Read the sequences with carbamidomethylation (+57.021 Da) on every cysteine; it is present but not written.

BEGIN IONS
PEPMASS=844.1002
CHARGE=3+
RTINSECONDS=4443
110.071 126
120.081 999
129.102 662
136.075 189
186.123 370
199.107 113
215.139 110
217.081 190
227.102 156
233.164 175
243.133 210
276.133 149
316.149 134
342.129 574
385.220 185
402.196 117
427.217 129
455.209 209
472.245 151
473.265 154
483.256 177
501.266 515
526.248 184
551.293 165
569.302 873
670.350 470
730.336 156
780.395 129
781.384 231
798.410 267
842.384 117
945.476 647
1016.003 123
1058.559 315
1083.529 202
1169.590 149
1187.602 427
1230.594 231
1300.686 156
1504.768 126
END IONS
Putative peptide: GKSEVPEDLAGFIELFQTPSHTK
Confidence: 99%
Chemical formula: C114H176N28O37
Theoretical neutral mass: 2529.2751 Da
Matched intensity: 90%
Protein match: Proliferation marker protein Ki-67 (MKI67, P46013)
Protein's organism: Homo sapiens
Neutral mass: 2529.279 Da
Matched peaks: 385.220 y3, 569.302 y5, 670.350 y6, 798.410 y7, 945.476 y8, 1058.559 y9, 1187.602 y10, 1300.686 y11, 1504.768 y13, 186.123 b2, 402.196 b4, 501.266 b5, 842.384 b8, 1083.529 b11, 1230.594 b12, 129.102 y1-H2O, 551.293 y5-H2O, 780.395 y7-H2O, 781.384 y7-NH3, 1169.590 y10-H2O, 483.256 b5-H2O, 199.107 int TP, 215.139 int IE-CO, 217.081 int SE, 227.102 int PE, 243.133 int IE, 276.133 int FQ, 316.149 int SEV, 342.129 int PED, 455.209 int EVPE, 526.248 int PEDLA, 110.071 imm(H), 120.081 imm(F)

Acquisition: Source organism: Homo sapiens. Experimental condition: strain: HEK293T; material: nuclear extract pull-down; extract: mononucleosome pull-down, in-gel digest; bait: H2AK119ub1 mononucleosome and unmodified H2A mononucleosome mixed. The protease here was trypsin. Mass spectrometer: Q Exactive. Fragmentation method: HCD.